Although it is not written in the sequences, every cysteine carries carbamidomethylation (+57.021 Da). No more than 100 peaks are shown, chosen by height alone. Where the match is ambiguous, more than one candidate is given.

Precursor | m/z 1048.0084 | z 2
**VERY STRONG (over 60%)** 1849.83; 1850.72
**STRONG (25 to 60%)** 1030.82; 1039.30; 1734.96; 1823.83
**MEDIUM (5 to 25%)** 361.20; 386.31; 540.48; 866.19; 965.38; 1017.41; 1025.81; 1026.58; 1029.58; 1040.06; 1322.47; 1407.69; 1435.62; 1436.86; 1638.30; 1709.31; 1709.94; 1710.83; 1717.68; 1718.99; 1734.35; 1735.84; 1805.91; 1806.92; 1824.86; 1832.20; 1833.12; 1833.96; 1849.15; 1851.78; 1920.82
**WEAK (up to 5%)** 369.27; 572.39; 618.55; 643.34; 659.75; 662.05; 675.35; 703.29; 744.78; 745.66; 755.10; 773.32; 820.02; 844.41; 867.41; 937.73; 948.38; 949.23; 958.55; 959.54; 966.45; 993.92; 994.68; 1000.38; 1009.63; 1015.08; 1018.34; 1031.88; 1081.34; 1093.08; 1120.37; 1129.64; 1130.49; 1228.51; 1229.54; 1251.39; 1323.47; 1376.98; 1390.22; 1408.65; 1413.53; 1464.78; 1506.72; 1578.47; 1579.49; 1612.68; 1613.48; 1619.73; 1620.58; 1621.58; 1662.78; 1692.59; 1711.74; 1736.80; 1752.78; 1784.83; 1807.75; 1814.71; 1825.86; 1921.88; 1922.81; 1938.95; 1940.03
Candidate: RDNPGYYVTANAIALDDAR, 0.99
Calculated mass: 2094.0130 Da
Mass error: -5.1 ppm
Matched intensity: 65%
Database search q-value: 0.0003
Precursor neutral mass: 2094.002 Da
Order not shown by the fragments: G5-Y6, A18-R19
Ion assignments: y3 = 361.20, y6-NH3 = 643.34, a6 = 675.35, b6 = 703.29, y7 = 773.32, y8 = 844.41, b7 = 866.19, b8-NH3 = 948.38, b8-NH3 isotope = 949.23, y9 = 958.55, y9 isotope = 959.54, b8 = 965.38, b8 isotope = 966.45, y10 = 1029.58, precursor-H2O^2 = 1039.30, b10-NH3 = 1120.37, y11 = 1130.49, y12 = 1229.54, b11 = 1251.39, b12 = 1322.47, b12 isotope = 1323.47, a13 = 1407.69, b13 = 1435.62, b14 = 1506.72, y15 = 1612.68, y15 isotope = 1613.48, b15 = 1619.73, b15 isotope = 1620.58, y16 = 1709.94, y16 isotope = 1710.83, b16-NH3 = 1717.68, b16 = 1734.96, b16 isotope = 1735.84, y17-H2O = 1805.91, y17-NH3 = 1806.92, y17-NH3 isotope = 1807.75, y17 = 1823.83, y17 isotope = 1824.86, b17 = 1849.83, b17 isotope = 1850.72, y18 = 1938.95, y18 isotope = 1940.03

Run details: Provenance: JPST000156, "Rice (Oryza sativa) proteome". Sample: Oryza sativa. Sample details: material: undifferentiated cultured cells; extract: tryptic digest; fraction: IEF fraction 1. Protein digestion was performed with trypsin. The experiment used LTQ Orbitrap as its mass spectrometer. Low-resolution MS/MS; allow 0.5 m/z on fragment masses.